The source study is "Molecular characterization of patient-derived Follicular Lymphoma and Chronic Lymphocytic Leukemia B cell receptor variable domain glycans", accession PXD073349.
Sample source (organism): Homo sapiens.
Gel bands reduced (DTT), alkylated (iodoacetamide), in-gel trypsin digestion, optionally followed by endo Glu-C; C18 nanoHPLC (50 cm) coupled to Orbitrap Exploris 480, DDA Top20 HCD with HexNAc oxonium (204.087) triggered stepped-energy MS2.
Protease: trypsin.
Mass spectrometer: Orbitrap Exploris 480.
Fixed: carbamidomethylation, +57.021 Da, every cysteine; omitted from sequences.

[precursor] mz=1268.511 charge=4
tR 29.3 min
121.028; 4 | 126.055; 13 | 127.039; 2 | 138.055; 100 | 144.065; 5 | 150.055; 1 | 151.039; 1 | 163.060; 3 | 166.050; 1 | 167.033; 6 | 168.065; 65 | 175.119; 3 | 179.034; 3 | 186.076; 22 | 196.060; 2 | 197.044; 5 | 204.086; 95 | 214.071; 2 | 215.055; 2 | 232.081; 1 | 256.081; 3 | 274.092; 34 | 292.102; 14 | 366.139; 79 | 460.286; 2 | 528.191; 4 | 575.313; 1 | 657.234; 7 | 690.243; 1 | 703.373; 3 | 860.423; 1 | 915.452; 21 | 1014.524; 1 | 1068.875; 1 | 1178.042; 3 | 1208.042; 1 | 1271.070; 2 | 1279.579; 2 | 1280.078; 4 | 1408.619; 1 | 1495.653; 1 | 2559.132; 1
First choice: GLTFQQNASSM[+15.9949]CVPDQDTAIR, glycosylated (about 2716 Da of glycan, composition uncertain) (90%)
Precursor neutral mass: 5070.015 Da
Explained peaks: 138.06 ox HexNAc fragment, 144.07 ox HexNAc fragment, 168.07 ox HexNAc-2H2O, 175.12 y1, 186.08 ox HexNAc-H2O, 204.09 ox HexNAc, 274.09 ox NeuAc-H2O, 292.10 ox NeuAc, 366.14 ox HexHexNAc, 460.29 y4, 528.19 ox Hex2HexNAc, 575.31 y5, 657.23 ox HexHexNAcNeuAc, 703.37 y6, 860.42 b8, 915.45 y8, 1014.52 y9, 1178.04 Y0^2, 1279.58 Y1^2, 1280.08 Y1^2 isotope, 1408.62 y12, 1495.65 y13